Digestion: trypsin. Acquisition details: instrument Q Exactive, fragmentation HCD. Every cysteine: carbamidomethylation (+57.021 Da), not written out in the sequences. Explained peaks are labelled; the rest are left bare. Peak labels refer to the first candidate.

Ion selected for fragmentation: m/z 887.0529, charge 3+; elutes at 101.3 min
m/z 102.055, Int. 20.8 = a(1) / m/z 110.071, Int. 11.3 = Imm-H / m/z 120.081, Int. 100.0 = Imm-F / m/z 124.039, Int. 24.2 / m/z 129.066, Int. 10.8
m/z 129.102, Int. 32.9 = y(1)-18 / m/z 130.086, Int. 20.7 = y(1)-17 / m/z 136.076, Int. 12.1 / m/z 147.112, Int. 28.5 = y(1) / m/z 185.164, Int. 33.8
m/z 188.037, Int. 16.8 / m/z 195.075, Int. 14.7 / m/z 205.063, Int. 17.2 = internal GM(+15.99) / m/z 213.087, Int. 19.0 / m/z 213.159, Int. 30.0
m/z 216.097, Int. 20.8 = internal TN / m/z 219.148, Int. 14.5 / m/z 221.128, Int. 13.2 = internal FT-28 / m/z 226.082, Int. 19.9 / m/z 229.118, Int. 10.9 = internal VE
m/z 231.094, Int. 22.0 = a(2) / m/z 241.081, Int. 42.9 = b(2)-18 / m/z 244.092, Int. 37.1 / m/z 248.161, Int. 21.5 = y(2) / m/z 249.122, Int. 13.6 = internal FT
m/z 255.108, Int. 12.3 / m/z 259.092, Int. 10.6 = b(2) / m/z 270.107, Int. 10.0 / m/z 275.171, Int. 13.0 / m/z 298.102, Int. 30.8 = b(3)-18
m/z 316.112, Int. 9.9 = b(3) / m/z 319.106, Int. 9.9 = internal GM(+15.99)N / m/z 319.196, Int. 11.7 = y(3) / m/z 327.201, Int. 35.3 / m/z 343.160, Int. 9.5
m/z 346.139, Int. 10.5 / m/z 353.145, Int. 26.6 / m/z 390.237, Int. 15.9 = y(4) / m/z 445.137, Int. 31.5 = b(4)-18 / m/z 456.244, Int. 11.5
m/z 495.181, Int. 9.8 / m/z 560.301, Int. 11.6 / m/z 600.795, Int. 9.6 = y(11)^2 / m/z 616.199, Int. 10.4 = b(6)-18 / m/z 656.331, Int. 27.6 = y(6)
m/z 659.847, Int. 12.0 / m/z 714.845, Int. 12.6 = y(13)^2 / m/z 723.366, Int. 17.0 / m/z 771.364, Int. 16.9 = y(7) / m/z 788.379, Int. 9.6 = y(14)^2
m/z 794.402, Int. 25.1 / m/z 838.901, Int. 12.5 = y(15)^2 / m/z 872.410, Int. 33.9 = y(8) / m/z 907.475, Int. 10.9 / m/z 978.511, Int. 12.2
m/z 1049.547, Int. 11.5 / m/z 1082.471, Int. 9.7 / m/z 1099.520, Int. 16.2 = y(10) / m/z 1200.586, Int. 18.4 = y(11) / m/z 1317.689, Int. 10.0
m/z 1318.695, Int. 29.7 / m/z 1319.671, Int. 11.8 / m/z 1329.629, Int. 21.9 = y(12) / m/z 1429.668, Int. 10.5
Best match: EEGM(+15.99)NGSDFTFVETNLTDHEAATK - near certain, 99%
PTMs: oxidation on M4; Calculated mass: 2658.1392 Da; Error: -0.9 ppm; Intensity explained: 56%; Cleavages seen: 15 of 23; Termini: one end was not made by the enzyme; Order taken from the database: M4-F9, N15-L16, H19-E20